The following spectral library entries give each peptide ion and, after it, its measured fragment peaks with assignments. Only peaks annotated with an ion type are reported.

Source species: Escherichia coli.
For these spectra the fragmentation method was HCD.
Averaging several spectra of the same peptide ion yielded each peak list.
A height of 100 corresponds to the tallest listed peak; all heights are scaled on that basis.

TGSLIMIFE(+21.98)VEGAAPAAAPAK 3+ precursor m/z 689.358
102.055 18 imm E
104.053 9 imm M
120.081 55 imm F
129.102 43 y1-18
130.086 28 y1-17
131.082 15 a2
147.113 40 y1
159.077 35 b2
199.181 10 int(LI-28)
200.140 8 y2-18
201.124 23 y2-17
214.119 17 int(AAA)
218.150 23 y2
227.176 8 int(LI)
228.098 27 b3-18
246.109 35 b3
313.187 42 y7^2+
315.203 100 y3
331.198 8 a4
341.182 23 b4-18
359.194 11 b4
386.241 22 y4
457.278 15 y5
528.315 17 y6
625.369 57 y7
696.408 11 y8
824.464 14 y10
953.506 9 y11
986.501 17 a9
1014.496 29 b9
1085.570 8 a10
1113.566 9 b10
1203.605 11 y13
1299.635 7 b12
1350.671 14 y14
Confidence in the match: firm, 99%

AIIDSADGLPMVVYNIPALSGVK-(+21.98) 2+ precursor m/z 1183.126
136.076 14 imm Y
157.134 59 a2
169.098 21 y1
185.129 55 b2
229.101 9 int(PM)
229.120 7 int(ID)
244.094 6 int(ADG)
258.146 8 int(LSG)
278.115 6 int(YN)
298.142 9 int(IDS-18)
298.214 7 b3
316.154 10 int(IDS)
328.170 12 int(PMV)
357.179 8 int(ADGL)
387.190 8 int(IDSA)
413.243 9 b4
426.241 6 int(PALSG)
525.304 6 y5
693.392 28 y7
743.364 11 b8
1083.590 13 y10
1264.675 5 b13-18
1281.738 8 y12
1412.784 8 y13
1491.818 7 y14-18
1509.813 100 y14
1679.909 22 y16
1794.954 14 y17
1866.022 7 y18
1954.042 8 b19
Confidence in the match: firm, 99%

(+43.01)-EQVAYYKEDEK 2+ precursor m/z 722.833
101.071 31 imm Q
102.055 13 imm E
129.102 33 y1-18
130.086 12 y1-17
136.075 16 imm Y
145.061 15 a1
147.113 29 y1
173.055 62 b1
200.139 10 int(QV-28)
228.133 4 int(QV)
258.144 33 y2-18
273.118 7 a2
276.155 35 y2
283.103 5 b2-18
284.087 11 b2-17
292.165 8 int(YK)
301.116 100 b2
302.116 5 b2 13C
334.175 4 int(VAY)
372.185 8 a3
383.154 11 b3-17
391.181 6 y3
400.182 60 b3
471.219 31 b4
487.724 4 y7^2+
502.212 12 y4-18
520.225 19 y4
523.244 9 y8^2+
536.234 4 int(YKED)
572.777 11 y9^2+
627.801 13 y10-18^2+
628.299 21 y10-17^2+
628.791 4 y10-17^2+ 13C
636.805 7 y10^2+
648.320 25 y5
714.326 11 prec-17^2+
811.382 41 y6
974.445 53 y7
1027.463 6 y8-18
1045.482 95 y8
1144.553 35 y9
1169.505 8 b9
1255.577 4 y10-17
Confidence in the match: firm, 99%